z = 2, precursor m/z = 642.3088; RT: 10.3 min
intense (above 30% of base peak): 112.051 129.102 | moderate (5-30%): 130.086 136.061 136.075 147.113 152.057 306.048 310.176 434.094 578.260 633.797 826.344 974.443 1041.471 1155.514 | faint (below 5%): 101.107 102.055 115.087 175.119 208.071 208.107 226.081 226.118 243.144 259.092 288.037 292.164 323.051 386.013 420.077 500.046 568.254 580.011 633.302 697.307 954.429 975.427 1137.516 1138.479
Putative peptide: KNSKEEEEYK [99%]
Theoretical neutral mass: 1282.6041 Da
Precursor error: -0.8 ppm
Intensity explained: 45%
Bonds covered: 7 of 9
Organism: Homo sapiens
Measured neutral mass: 1282.603 Da
Ion assignments: 101.11 = a1; 102.06 = imm(E); 129.10 = y1-H2O; 130.09 = y1-NH3; 136.08 = imm(Y); 147.11 = y1; 226.12 = b2-NH3; 243.14 = b2; 292.16 = y2-H2O; 310.18 = y2; 568.25 = y4; 578.26 = y9++; 633.30 = prec-H2O++; 633.80 = prec-NH3++; 697.31 = y5; 826.34 = y6; 974.44 = b8; 1041.47 = y8; 1138.48 = y9-NH3; 1155.51 = y9

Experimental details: Sample source (organism): Homo sapiens. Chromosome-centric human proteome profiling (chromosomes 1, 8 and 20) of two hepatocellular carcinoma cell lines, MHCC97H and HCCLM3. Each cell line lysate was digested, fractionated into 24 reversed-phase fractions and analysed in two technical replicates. Conditions of this sample: run type: fraction series; strain: HCCLM3; material: cells; health: hepatocellular carcinoma; method: Q Exactive, data-dependent LC-MS/MS. Fragmentation: HCD.